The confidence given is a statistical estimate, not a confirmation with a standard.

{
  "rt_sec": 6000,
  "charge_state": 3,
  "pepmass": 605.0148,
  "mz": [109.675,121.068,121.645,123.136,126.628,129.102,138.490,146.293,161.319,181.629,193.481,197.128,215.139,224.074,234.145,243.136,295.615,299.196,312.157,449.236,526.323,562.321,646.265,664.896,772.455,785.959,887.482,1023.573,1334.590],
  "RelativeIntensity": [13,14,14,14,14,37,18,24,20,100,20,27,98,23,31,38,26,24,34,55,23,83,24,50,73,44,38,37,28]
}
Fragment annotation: {"y1-H2O": 129.102, "a2": 215.139, "y2": 234.145, "b2": 243.136, "y4": 449.236, "y5": 562.321, "y12^2": 664.896, "y7": 772.455, "y14^2": 785.959, "y8": 887.482, "b9-H2O": 1023.573}
Rank 1: ELLESILKDPIITNSK
Confidence: strong, 90%
Molecular formula: C81H141N19O27
Theoretical neutral mass: 1812.0244 Da
Explained intensity: 56%
Cleavages seen: 7 of 15
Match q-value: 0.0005
Neutral mass: 1812.023 Da
Stretches of unproven order: E1-L2, L3-E4, S5-K8, P10-I11, T13-N14, S15-K16

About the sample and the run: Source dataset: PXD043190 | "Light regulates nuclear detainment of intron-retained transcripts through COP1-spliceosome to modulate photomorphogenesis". Sample from Arabidopsis thaliana. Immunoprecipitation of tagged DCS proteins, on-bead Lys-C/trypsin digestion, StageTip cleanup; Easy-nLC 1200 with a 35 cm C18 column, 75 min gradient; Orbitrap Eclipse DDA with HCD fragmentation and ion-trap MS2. Protease for the digest: trypsin. Fragmentation mode: HCD.